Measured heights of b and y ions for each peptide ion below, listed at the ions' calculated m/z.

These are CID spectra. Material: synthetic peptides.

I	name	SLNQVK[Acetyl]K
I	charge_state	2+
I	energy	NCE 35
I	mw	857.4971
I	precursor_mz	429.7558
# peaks
147.113: 22 "y1"
201.123: 25 "b2"
315.166: 2 "b3"
317.218: 12 "y2"
329.698: 14 "y5++"
356.703: 1 "b6++"
386.240: 5 "y6++"
416.287: 11 "y3"
443.225: 3 "b4"
542.293: 5 "b5"
544.345: 12 "y4"
658.388: 100 "y5"
712.399: 34 "b6"

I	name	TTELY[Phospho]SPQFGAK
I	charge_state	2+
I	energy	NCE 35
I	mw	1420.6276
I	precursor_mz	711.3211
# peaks
203.103: 2 "b2"
275.171: 8 "y3"
332.145: 11 "b3"
422.240: 16 "y4"
445.229: 13 "b4"
489.210: 3 "y8++"
545.752: 10 "y9++"
550.298: 2 "y5"
610.273: 37 "y10++"
647.351: 39 "y6"
660.797: 8 "y11++"
688.259: 50 "b5"
734.383: 79 "y7"
775.291: 10 "b6"
977.413: 100 "y8"
1000.402: 6 "b8"
1090.497: 49 "y9"
1147.471: 7 "b9"
1204.492: 2 "b10"
1219.539: 9 "y10"
1275.529: 6 "b11"

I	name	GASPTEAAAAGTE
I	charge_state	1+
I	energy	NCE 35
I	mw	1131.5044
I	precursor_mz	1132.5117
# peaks
377.167: 1 "y4"
519.241: 4 "y6"
543.241: 4 "b6"
614.278: 17 "b7"
685.315: 47 "b8"
756.352: 58 "b9"
827.389: 100 "b10"
884.411: 40 "b11"
985.458: 57 "b12"
1004.453: 4 "y11"
1075.490: 3 "y12"

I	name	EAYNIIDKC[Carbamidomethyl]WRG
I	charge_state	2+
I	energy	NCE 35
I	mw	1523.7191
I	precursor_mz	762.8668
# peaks
232.140: 2 "y2"
364.150: 2 "b3"
411.190: 2 "y6++"
418.220: 10 "y3"
467.732: 2 "y7++"
478.193: 9 "b4"
524.274: 7 "y8++"
578.250: 40 "y4"
581.295: 18 "y9++"
591.277: 19 "b5"
662.827: 46 "y10++"
698.346: 24 "y11++"
704.361: 8 "b6"
706.345: 100 "y5"
725.351: 19 "b11++"
819.388: 14 "b7"
821.372: 59 "y6"
934.456: 88 "y7"
947.483: 1 "b8"
1047.540: 19 "y8"
1107.514: 3 "b9"
1161.583: 12 "y9"
1293.593: 1 "b10"
1324.647: 2 "y10"

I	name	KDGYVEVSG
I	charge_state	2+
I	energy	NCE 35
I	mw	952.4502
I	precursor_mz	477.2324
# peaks
163.071: 28 "y2"
244.129: 2 "b2"
262.140: 8 "y3"
346.666: 1 "b6++"
391.182: 17 "y4"
396.200: 12 "b7++"
439.716: 100 "b8++"
464.214: 8 "b4"
490.251: 5 "y5"
563.282: 29 "b5"
692.325: 25 "b6"
791.393: 97 "b7"
878.425: 3 "b8"

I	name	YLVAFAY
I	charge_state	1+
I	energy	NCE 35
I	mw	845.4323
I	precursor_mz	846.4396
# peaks
277.155: 2 "b2"
376.223: 4 "b3"
400.187: 2 "y3"
447.260: 10 "b4"
471.224: 6 "y4"
570.292: 6 "y5"
594.329: 44 "b5"
665.366: 100 "b6"
683.376: 2 "y6"

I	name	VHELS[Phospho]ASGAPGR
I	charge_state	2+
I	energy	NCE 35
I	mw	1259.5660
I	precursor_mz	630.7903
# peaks
232.140: 3 "y2"
237.135: 60 "b2"
272.646: 4 "y6++"
329.193: 100 "y3"
359.152: 1 "b6++"
366.177: 39 "b3"
391.663: 1 "y8++"
400.230: 19 "y4"
402.668: 1 "b7++"
431.179: 2 "b8++"
457.252: 34 "y5"
466.697: 3 "b9++"
479.261: 25 "b4"
512.727: 4 "y10++"
515.224: 8 "b10++"
543.734: 2 "b11++"
544.284: 37 "y6"
581.256: 58 "y11++"
615.321: 31 "y7"
646.260: 1 "b5"
717.297: 7 "b6"
782.319: 20 "y8"
804.329: 9 "b7"
861.350: 9 "b8"
895.403: 16 "y9"
932.387: 61 "b9"
1024.446: 10 "y10"
1029.440: 1 "b10"
1086.462: 3 "b11"

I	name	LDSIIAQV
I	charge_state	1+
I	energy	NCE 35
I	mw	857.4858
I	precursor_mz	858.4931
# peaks
316.150: 4 "b3"
317.182: 2 "y3"
429.234: 12 "b4"
430.266: 11 "y4"
542.318: 31 "b5"
543.350: 4 "y5"
613.356: 41 "b6"
630.382: 6 "y6"
741.414: 100 "b7"
745.409: 1 "y7"

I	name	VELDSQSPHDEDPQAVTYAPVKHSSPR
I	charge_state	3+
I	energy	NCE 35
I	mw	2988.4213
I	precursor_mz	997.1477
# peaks
446.236: 4 "y4"
454.259: 6 "y8++"
457.229: 3 "b4"
489.778: 6 "y9++"
497.235: 3 "b9++"
544.261: 2 "b5"
571.309: 3 "y10++"
583.295: 12 "y5"
621.833: 10 "y11++"
671.367: 4 "y12++"
672.320: 4 "b6"
706.886: 6 "y13++"
711.390: 7 "y6"
759.352: 6 "b7"
789.339: 4 "b14++"
810.458: 10 "y7"
819.442: 93 "y15++"
824.858: 8 "b15++"
856.405: 3 "b8"
874.392: 7 "b16++"
876.955: 10 "y16++"
907.511: 58 "y8"
924.916: 3 "b17++"
941.476: 19 "y17++"
978.548: 33 "y9"
1041.966: 2 "b19++"
1067.519: 16 "y19++"
1090.493: 2 "b20++"
1108.491: 10 "b10"
1116.046: 100 "y20++"
1140.027: 1 "b21++"
1141.611: 18 "y10"
1159.562: 48 "y21++"
1223.591: 2 "y22++"
1237.533: 6 "b11"
1242.659: 29 "y11"
1267.107: 5 "y23++"
1316.120: 5 "b24++"
1324.620: 9 "y24++"
1341.727: 8 "y12"
1352.560: 40 "b12"
1381.162: 5 "y25++"
1412.765: 5 "y13"
1577.671: 3 "b14"
1637.876: 14 "y15"
1648.708: 3 "b15"
1747.777: 4 "b16"

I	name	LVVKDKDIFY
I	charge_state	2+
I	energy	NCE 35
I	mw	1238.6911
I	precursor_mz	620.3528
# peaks
182.081: 5 "y1"
213.160: 36 "b2"
312.228: 9 "b3"
329.150: 57 "y2"
440.323: 3 "b4"
442.234: 7 "y3"
456.282: 5 "b8++"
464.742: 9 "y7++"
514.277: 100 "y8++"
529.816: 72 "b9++"
555.350: 10 "b5"
557.261: 1 "y4"
563.811: 20 "y9++"
683.445: 9 "b6"
685.356: 9 "y5"
798.472: 19 "b7"
800.383: 39 "y6"
911.556: 75 "b8"
928.477: 38 "y7"
1027.546: 52 "y8"
1058.625: 17 "b9"